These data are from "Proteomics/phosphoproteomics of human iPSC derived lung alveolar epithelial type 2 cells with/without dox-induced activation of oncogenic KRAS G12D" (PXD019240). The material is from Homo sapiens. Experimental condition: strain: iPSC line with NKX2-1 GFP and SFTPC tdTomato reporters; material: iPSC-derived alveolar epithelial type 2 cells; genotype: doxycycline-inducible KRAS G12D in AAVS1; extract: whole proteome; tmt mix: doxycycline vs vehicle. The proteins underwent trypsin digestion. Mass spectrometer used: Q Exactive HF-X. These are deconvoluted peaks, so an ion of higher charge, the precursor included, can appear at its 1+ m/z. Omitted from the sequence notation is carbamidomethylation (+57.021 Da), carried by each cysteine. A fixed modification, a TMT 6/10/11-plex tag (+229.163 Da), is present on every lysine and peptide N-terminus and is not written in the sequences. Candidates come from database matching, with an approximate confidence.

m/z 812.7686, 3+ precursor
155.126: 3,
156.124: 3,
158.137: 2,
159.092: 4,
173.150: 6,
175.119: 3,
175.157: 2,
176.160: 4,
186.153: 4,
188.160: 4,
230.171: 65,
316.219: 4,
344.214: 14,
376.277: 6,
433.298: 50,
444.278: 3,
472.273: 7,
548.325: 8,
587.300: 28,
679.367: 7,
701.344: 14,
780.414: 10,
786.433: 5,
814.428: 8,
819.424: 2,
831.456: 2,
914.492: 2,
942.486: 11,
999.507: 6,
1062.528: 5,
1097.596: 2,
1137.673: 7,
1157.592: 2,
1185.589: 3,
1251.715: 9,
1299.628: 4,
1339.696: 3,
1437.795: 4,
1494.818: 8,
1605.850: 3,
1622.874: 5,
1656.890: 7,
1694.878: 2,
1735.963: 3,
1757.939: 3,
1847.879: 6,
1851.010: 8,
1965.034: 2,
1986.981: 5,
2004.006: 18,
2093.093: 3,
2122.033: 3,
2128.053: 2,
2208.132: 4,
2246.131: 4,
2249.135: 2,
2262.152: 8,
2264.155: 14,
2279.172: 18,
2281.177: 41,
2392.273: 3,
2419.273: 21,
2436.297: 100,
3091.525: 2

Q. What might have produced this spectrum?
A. NQDNLQGWNKTMDGK - confident, 99%

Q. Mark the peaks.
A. 159.092: imm(W); 230.171: intact tag; 316.219: a1; 344.214: b1; 376.277: y1; 433.298: y2; 444.278: a2; 472.273: b2; 548.325: y3; 587.300: b3; 679.367: y4; 701.344: b4; 780.414: y5; 786.433: a5; 814.428: b5; 914.492: a6; 942.486: b6; 999.507: b7; 1137.673: y6; 1157.592: a8; 1185.589: b8; 1251.715: y7; 1299.628: b9; 1437.795: y8; 1494.818: y9; 1605.850: y10-NH3; 1622.874: y10; 1656.890: b10; 1735.963: y11; 1757.939: b11; 1965.034: y13; 1986.981: b13-NH3; 2004.006: b13; 2093.093: y14; 2436.297: precursor

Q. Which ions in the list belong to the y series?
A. y1, y2, y3, y4, y5, y6, y7, y8, y9, y10, y11, y13 and y14.

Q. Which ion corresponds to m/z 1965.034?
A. The signal at m/z 1965.034 is annotated y13: the last 13 residues (DNLQGWNKTMDGK), charge 1+.